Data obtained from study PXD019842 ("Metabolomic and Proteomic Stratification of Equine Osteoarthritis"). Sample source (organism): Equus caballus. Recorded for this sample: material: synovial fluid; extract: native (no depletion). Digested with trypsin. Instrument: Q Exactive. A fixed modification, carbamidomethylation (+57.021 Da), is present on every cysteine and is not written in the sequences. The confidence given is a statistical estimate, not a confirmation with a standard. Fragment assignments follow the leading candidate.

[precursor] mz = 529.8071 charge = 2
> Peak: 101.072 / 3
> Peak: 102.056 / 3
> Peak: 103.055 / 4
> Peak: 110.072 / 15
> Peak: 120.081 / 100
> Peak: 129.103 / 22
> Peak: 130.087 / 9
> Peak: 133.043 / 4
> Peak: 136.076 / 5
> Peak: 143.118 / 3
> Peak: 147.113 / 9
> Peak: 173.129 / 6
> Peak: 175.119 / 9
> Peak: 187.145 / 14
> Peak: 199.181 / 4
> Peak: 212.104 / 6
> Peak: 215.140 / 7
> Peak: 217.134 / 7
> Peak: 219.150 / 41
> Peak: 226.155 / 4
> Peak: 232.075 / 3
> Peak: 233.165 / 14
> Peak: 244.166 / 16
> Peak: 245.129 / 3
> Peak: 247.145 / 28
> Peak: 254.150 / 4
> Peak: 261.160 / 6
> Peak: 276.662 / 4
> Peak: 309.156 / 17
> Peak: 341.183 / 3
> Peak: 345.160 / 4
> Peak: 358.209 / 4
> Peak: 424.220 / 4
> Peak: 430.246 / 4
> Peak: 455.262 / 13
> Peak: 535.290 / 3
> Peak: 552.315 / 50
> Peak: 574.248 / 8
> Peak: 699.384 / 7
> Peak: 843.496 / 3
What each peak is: 147.113: y1 +K, 244.166: y2 +P, 358.209: y3 +N, 455.262: y4 +P, 552.315: y5 +P, 276.662: y5^2+, 699.384: y6 +F, 247.145: b2 +VF, 129.103: y1-H2O, 130.087: y1-NH3, 226.155: y2-H2O, 341.183: y3-NH3, 535.290: y5-NH3, 219.150: a2, 212.104: PN internal, 217.134: FP-CO internal, 233.165: FI-CO internal, 245.129: FP internal, 261.160: FI internal, 309.156: PPN internal, 120.081: imm. F
Peptide call: VFIFPPNPK [near certain]
Modified residues: none
Formula: C54H79N11O11
Theoretical neutral mass: 1057.5961 Da
Matched intensity: 78%
Backbone bonds with an ion: 7 of 8
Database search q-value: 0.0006
Measured neutral mass: 1057.600 Da
Specificity: one end was not made by the enzyme
Order taken from the database: V1-F2